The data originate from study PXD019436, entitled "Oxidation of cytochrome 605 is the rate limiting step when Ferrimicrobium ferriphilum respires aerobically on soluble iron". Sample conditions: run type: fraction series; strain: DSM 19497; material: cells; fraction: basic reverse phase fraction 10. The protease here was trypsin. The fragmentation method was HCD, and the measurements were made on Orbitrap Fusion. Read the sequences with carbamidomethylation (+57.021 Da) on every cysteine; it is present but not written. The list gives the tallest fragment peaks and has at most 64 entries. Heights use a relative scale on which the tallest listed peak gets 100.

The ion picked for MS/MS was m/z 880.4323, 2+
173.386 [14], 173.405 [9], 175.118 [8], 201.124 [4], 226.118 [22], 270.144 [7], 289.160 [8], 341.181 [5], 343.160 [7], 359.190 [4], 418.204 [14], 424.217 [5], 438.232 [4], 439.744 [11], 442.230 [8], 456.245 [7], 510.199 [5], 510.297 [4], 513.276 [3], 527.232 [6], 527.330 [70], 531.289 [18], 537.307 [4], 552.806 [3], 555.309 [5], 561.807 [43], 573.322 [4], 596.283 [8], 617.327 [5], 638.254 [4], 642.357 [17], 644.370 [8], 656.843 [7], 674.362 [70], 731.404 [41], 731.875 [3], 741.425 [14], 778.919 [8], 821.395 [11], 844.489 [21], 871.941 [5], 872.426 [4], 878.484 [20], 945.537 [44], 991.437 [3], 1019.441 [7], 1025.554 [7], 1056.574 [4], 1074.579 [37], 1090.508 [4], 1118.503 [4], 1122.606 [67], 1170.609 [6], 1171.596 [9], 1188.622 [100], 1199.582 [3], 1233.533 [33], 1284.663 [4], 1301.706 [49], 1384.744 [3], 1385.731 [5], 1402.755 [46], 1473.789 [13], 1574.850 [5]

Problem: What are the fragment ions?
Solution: 175.118 [y1]; 439.744 [y8^2]; 510.199 [b4]; 513.276 [y9^2]; 527.330 [y5]; 552.806 [y10-H2O^2]; 561.807 [y10^2]; 596.283 [int(PFHVD)]; 617.327 [y11-NH3^2]; 638.254 [b5]; 642.357 [y6]; 674.362 [y12^2]; 731.875 [y13^2]; 741.425 [y7]; 878.484 [y8]; 991.437 [a8]; 1019.441 [b8]; 1025.554 [y9]; 1090.508 [a9]; 1118.503 [b9]; 1122.606 [y10]; 1233.533 [b10]

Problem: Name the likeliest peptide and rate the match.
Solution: (pyro)-QWDPQPFHVDPIAAR
ID confidence: confident, 99%
Runners-up: none

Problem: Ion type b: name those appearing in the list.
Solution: b4, b5, b8, b9 and b10.